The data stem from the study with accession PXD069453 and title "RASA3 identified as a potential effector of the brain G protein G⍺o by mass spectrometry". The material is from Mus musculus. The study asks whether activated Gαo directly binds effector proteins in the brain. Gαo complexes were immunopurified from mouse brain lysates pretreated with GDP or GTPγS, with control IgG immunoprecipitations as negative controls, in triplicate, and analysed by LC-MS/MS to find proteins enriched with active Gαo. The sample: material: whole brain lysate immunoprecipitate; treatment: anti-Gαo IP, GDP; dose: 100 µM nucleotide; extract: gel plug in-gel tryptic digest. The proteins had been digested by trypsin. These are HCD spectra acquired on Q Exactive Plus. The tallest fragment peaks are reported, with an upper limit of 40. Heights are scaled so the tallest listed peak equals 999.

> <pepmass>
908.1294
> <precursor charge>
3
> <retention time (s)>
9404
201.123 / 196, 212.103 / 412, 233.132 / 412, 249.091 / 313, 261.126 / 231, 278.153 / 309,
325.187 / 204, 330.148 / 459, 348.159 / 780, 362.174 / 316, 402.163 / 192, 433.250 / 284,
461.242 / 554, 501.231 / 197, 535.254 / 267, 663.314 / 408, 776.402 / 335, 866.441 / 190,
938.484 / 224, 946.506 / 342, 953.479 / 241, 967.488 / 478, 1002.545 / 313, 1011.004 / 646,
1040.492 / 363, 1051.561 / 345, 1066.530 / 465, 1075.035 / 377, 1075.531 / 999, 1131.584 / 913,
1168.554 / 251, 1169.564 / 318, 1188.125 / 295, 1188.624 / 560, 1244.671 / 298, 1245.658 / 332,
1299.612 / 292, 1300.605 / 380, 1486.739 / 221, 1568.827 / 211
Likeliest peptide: VTM[+15.9949]ILQSPSFREELEGLIQEQMK [almost certain, 99%]
Mass error: -2.0 ppm | Backbone bonds with an ion: 12 of 22 | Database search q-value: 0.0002 | Source protein: Beta-adducin (Add2, Q9QYB8) | Stretches of unproven order: V1-T2, P8-E13, L14-E15, G16-L17, E20-Q21, M22-K23
Fragment ions:
  278.153 y2
  535.254 y4
  663.314 y5
  776.402 y6
  946.506 y8
  1188.624 y10
  967.488 y16++
  1011.004 y17++
  1075.035 y18++
  1131.584 y19++
  1188.125 y20++
  201.123 b2
  348.159 b3
  461.242 b4
  261.126 y2-NH3
  866.441 y14-H2O++
  1066.530 y18-NH3++
  330.148 b3-H2O
  433.250 a4
  249.091 internal TM[+15.9949]
  362.174 internal TM[+15.9949]I